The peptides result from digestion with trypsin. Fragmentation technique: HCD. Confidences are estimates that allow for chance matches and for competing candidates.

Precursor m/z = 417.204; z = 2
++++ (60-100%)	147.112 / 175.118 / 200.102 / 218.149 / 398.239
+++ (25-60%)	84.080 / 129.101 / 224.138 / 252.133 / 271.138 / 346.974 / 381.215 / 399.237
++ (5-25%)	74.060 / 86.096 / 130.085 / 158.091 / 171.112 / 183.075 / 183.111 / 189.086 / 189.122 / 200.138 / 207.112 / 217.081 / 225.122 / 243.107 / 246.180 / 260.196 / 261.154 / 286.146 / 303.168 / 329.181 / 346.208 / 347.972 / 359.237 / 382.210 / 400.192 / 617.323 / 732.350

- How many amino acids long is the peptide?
  8 residues long.

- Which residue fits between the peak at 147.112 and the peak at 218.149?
  The spacing of 71.037 matches alanine (A), whose residue mass is 71.037.

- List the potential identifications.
  TDENGVAK [near certain, 99%]

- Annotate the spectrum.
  {"y_1": 147.11, "y_2": 218.15, "y_6": 617.32, "y_7": 732.35, "b_2": 217.08, "y_1-H2O": 129.10, "y_1-NH3": 130.09, "y_2-H2O": 200.14, "a_1": 74.06, "a_2": 189.09, "NGV internal": 271.14, "imm K-NH3": 84.08}

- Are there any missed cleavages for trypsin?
  No missed sites.